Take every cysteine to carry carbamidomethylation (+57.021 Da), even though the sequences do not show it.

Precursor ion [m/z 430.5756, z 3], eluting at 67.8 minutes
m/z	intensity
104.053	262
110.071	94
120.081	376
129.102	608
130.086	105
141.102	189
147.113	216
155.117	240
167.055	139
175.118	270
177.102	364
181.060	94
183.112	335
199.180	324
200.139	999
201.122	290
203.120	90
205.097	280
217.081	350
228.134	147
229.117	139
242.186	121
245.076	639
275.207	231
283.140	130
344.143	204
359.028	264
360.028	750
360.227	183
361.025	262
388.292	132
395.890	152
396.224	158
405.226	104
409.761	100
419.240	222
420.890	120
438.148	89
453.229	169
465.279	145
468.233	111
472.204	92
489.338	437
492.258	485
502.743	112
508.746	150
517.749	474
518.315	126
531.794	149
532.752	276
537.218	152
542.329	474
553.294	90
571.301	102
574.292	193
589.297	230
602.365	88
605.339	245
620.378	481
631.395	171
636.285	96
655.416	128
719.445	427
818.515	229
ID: NIDEVVMTLKK
Est. probability: 99%
Other possibilities: none close
Share of listed intensity explained: 34%
From protein: Coatomer subunit beta (AXG93_369s1130, A0A176VSJ2)
Protein positions: 348-358
Organism: Marchantia polymorpha
Observed mass: 1288.705 Da
Order taken from the database: N1-I2, D3-E4
Marked peaks:
M immonium: 104.053
y1-H2O: 129.102
y1-NH3: 130.086
y1: 147.113
a2: 200.139
b2: 228.134
y2: 275.207
int DEV: 344.143
y6++: 360.227
y3: 388.292
y7++: 409.761
y8-H2O++: 465.279
b4: 472.204
y4: 489.338
y9++: 531.794
y5-H2O: 602.365
y5: 620.378
y6: 719.445
y7: 818.515

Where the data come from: This one is from Marchantia polymorpha. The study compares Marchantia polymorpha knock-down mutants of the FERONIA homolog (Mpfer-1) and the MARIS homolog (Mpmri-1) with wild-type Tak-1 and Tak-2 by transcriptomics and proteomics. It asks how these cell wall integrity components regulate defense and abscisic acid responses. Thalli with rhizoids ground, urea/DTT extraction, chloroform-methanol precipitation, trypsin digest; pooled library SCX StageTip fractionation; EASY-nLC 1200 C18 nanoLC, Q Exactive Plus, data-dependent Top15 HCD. Sample details: run type: fraction series; material: thallus with rhizoids; pooled conditions: Tak-1, Tak-2, Mpfer-1, Mpmri-1; extract: strong cation exchange fractionation; fraction: SCX fraction 8. Digested with trypsin. Measured on Q Exactive Plus (HCD).